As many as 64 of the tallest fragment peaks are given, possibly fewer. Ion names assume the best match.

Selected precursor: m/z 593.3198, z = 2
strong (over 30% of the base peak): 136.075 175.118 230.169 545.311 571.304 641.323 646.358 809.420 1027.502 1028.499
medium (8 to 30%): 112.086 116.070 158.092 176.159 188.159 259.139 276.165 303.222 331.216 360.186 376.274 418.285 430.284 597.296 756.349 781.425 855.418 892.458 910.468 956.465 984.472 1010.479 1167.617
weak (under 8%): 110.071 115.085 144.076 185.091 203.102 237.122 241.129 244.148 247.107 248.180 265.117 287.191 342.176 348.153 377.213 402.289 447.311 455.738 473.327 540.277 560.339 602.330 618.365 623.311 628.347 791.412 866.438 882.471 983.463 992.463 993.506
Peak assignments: {"y(1)": 175.12, "y(2)": 276.17, "y(3)": 377.21, "y(4)": 540.28, "y(5)": 641.32, "y(6)": 756.35, "y(7)": 855.42, "b(1)": 331.22, "b(2)": 430.28, "b(3)": 545.31, "b(4)": 646.36, "b(5)": 809.42, "b(6)": 910.47, "y(1)-NH3": 158.09, "y(2)-NH3": 259.14, "y(3)-NH3": 360.19, "y(5)-H2O": 623.31, "b(4)-H2O": 628.35, "b(5)-H2O": 791.41, "b(6)-H2O": 892.46, "b(7)-H2O": 993.51, "a(1)": 303.22, "a(2)": 402.29, "a(4)": 618.37, "a(5)": 781.43, "a(6)": 882.47, "internal TT-H2O": 185.09, "internal TT": 203.10, "internal TY-CO": 237.12, "internal TY-H2O": 247.11, "internal TY": 265.12, "Imm-R-NH3": 112.09, "Imm-Y": 136.08, "whole tag": 230.17}
Best hit: (tmt)-TVDTYTTR
Chance of being right: 0.99
Lower-ranked matches: -
Species: Nematostella vectensis
Precursor neutral mass: 1184.625 Da
Residues the ladder does not order: none

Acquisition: Source species: Nematostella vectensis. The sample: material: decellularized mesoglea (extracellular matrix). The protease here was trypsin. Data were collected on Q Exactive.